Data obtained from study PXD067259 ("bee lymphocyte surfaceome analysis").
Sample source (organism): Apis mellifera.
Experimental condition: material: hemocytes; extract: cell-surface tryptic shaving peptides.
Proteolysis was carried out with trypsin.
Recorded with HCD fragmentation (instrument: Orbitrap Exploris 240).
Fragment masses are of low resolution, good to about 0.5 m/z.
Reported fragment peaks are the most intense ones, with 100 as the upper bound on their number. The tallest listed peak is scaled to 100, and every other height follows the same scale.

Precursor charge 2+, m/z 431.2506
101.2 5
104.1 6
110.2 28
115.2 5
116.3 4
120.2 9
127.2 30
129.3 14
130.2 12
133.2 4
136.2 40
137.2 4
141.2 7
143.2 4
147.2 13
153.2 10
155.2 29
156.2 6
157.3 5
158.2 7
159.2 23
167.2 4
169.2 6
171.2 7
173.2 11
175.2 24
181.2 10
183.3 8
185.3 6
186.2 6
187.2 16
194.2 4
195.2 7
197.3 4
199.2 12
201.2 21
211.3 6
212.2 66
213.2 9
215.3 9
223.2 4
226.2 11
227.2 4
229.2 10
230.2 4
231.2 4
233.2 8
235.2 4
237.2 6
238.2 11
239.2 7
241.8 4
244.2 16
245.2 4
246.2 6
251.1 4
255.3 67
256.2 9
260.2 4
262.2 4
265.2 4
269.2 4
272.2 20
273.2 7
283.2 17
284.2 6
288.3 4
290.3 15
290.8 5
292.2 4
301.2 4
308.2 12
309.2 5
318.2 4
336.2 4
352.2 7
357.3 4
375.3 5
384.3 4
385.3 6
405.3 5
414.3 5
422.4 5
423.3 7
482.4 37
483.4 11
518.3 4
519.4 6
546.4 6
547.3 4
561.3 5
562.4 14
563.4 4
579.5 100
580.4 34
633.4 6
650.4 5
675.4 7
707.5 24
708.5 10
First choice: GPGAPPIPR
Chance of being right: 0.99
Intensity explained: 46%; Backbone bonds with an ion: 7 of 8; Protein match: Zinc finger RNA-binding protein isoform X1 (552046, A0A7M7GMW9); Residues whose order the peaks leave open: G1-P2
Matched peaks: {"127.2": "a2", "155.2": "b2", "158.2": "y1-NH3", "175.2": "y1", "194.2": "b3-H2O", "212.2": "b3", "255.3": "y2-NH3 or a4", "265.2": "b4-H2O", "272.2": "y2", "283.2": "b4", "290.3": "y5++", "385.3": "y3", "482.4": "y4", "483.4": "y4 isotope", "562.4": "y5-NH3 or a7", "579.5": "y5", "580.4": "y5 isotope", "650.4": "y6", "707.5": "y7", "708.5": "y7 isotope"}